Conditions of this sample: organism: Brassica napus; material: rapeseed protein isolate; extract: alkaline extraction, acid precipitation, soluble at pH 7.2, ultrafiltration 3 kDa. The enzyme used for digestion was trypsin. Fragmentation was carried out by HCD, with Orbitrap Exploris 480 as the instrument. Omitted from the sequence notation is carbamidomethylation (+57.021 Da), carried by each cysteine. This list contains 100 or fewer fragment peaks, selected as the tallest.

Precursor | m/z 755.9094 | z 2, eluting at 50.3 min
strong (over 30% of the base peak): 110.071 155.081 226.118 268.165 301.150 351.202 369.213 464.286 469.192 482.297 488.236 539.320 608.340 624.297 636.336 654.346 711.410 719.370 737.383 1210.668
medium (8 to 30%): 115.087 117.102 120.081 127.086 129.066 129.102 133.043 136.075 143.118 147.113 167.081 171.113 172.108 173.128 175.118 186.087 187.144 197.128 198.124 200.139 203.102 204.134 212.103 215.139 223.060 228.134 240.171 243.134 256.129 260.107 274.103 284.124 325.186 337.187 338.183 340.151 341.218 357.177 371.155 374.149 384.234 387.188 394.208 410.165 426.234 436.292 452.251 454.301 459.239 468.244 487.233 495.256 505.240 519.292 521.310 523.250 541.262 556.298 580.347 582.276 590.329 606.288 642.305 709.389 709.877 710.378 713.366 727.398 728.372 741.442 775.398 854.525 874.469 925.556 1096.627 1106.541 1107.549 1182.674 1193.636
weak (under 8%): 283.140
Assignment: NLRPFLLAGNNPQG, probability 0.45 or NLRPFLIAGNNPQG, probability 0.45
Neutral mass: 1509.804 Da
Ions assigned (top candidate): {"immonium F": 120.08, "y2-18": 186.09, "a2": 200.14, "b2": 228.13, "y3-18": 283.14, "y3-17": 284.12, "y3": 301.15, "b3": 384.23, "b13-18^2": 709.39, "b13-17^2": 709.88, "b13-17^2 M+1": 710.38, "b6": 741.44, "b7": 854.53, "b8": 925.56, "b10": 1096.63, "a11": 1182.67, "b11-17": 1193.64, "b11": 1210.67}